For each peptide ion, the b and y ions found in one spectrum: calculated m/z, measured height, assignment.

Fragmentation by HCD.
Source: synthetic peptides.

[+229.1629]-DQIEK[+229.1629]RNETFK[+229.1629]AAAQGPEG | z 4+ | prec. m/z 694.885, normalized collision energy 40
1031.5759[14] <y15++>
860.4752[11] <b10++>
825.8023[22] <b16+++>
806.7951[34] <b15+++>
786.9409[6] <b9++>
764.1089[42] <b14+++>
740.4299[50] <b13+++>
736.4171[16] <b8++>
716.7509[24] <b12+++>
715.3824[37] <b4>
693.0718[8] <b11+++>
688.0530[17] <y15+++>
671.8958[9] <b7++>
614.8743[6] <b6++>
586.3398[23] <b3>
536.8238[13] <b5++>
491.2805[13] <b8+++>
473.2557[50] <b2>
448.2663[7] <b7+++>
410.2520[5] <b6+++>
359.1561[18] <y4>
345.1971[100] <b1>
302.1347[85] <y3>
205.0819[14] <y2>

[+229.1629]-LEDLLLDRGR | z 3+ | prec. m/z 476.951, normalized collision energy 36
1041.6029[7] <b7>
926.5760[1] <b6>
813.4919[13] <b5>
729.4366[2] <y6>
700.4079[40] <b4>
616.3525[4] <y5>
587.3238[100] <b3>
543.7988[6] <y9++>
503.2685[3] <y4>
479.2774[7] <y8++>
472.2969[11] <b2>
421.7640[67] <y7++>
388.2415[9] <y3>
365.2219[5] <y6++>
343.2543[8] <b1>
308.6799[5] <y5++>
252.1379[3] <y4++>
232.1404[11] <y2>
194.6244[44] <y3++>
175.1190[9] <y1>

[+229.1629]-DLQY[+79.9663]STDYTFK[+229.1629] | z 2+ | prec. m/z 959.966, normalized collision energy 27
1574.7341[35] <y10>
1543.6555[8] <b10>
1461.6500[7] <y9>
1396.5872[7] <b9>
1333.5914[16] <y8>
1295.5394[15] <b8>
1132.4761[83] <b7>
1090.5618[23] <y7>
1017.4492[7] <b6>
1003.5298[9] <y6>
916.4015[25] <b5>
902.4821[21] <y5>
829.3694[26] <b4>
787.4551[100] <y4>
624.3918[29] <y3>
586.3398[26] <b3>
523.3442[28] <y2>
458.2812[34] <b2>
376.2757[67] <y1>
345.1971[75] <b1>

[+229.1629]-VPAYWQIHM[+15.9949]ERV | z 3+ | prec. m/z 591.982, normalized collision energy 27
974.5297[20] <b6>
928.4669[10] <y7>
846.4711[20] <b5>
800.4083[30] <y6>
723.3533[20] <y11++>
687.3243[50] <y5>
660.3918[100] <b4>
612.8400[20] <b8++>
557.7767[20] <y8++>
550.2654[20] <y4>
497.3285[20] <b3>
400.7078[20] <y6++>
344.1658[30] <y5++>
329.2386[20] <b1>

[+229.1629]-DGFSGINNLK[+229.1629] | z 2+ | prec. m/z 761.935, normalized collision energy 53
1034.5105[2] <b8>
920.4675[5] <b7>
806.4246[5] <b6>
717.4457[2] <y4>
693.3405[38] <b5>
636.3190[29] <b4>
603.4027[2] <y3>
549.2870[34] <b3>
489.3598[9] <y2>
402.2186[66] <b2>
376.2757[33] <y1>
345.1971[100] <b1>